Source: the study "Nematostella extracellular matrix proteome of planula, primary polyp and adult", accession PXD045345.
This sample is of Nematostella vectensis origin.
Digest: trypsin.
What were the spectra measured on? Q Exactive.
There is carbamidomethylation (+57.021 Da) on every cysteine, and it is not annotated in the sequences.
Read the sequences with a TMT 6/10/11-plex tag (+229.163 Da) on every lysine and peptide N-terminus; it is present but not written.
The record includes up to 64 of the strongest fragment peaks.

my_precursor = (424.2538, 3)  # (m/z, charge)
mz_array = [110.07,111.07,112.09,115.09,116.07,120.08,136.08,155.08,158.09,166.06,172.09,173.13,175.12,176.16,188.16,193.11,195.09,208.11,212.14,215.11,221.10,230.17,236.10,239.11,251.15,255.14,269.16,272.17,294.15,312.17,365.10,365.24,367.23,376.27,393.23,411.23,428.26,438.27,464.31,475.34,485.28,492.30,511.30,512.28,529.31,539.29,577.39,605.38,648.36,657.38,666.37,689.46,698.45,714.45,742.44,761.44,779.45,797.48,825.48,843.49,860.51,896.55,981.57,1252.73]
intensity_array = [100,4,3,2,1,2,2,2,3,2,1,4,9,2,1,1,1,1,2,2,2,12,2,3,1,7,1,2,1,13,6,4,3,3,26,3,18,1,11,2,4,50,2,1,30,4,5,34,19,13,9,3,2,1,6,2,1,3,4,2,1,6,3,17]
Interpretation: YVIHTVGPR (confident)
Monoisotopic mass: 1269.7396 Da; Error: -0.1 ppm; Share of listed intensity explained: 80%; Cleavages seen: 7 of 8; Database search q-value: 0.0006; Precursor neutral mass: 1269.740 Da; Order taken from the database: V6-G7
Identified fragments:
ion	m/z
y1	175.12
y2	272.17
y4	428.26
y5	529.31
y6	666.37
y7	779.45
b1	393.23
b2	492.30
b3	605.38
b4	742.44
b5	843.49
y1-NH3	158.09
y2-NH3	255.14
y3-NH3	312.17
y4-NH3	411.23
y5-H2O	511.30
y5-NH3	512.28
y6-H2O	648.36
y7-H2O	761.44
y8-H2O	860.51
b5-H2O	825.48
b7-H2O	981.57
a1	365.24
a2	464.31
a3	577.39
a4	714.45
int GP	155.08
int HT-H2O	221.10
int HT	239.11
int IH	251.15
immonium H	110.07
immonium R-NH3	112.09
immonium Y	136.08
cleaved tag	230.17
immonium H 13C	111.07